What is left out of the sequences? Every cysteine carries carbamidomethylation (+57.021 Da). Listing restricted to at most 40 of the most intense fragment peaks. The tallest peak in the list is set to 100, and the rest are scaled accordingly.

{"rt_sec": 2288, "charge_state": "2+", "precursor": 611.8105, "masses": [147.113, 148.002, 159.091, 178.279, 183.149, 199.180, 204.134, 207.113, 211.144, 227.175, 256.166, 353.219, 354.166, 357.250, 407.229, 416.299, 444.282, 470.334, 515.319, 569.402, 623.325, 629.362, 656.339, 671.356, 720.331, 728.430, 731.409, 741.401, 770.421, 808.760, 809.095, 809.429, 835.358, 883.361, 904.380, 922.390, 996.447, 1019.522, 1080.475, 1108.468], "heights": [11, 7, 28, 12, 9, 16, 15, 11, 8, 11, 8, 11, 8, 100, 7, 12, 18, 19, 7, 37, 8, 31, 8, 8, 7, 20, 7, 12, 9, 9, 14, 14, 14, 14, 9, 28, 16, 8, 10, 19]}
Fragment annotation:
y1: 147.113
a2: 199.180
y2: 204.134
b2: 227.175
y7: 883.361
y8: 996.447
Top candidate: LLLFCQEDGK
Confidence in the match: 90%
Mods: only the fixed ones
Chemical formula: C54H87N13O17S
Precursor mass error: +0.1 ppm
Explained intensity: 13%
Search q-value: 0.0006
Order not shown by the fragments: F4-D8
Looks chimeric with: DGRYLDDSWVNAPISK, charge 3, m/z 612.64; its peaks: y4 444.282, y5 515.319, y6 629.362, b6 720.331, y7 728.430, b7 835.358, b8 922.390, b9 1108.468

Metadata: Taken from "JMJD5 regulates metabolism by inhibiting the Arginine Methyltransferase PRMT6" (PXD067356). Species in the dataset: Homo sapiens and Mus musculus. Sample conditions: genotype: JMJD5 wild type. Protease used: trypsin. Instrument = Orbitrap Fusion Lumos; fragmentation = HCD.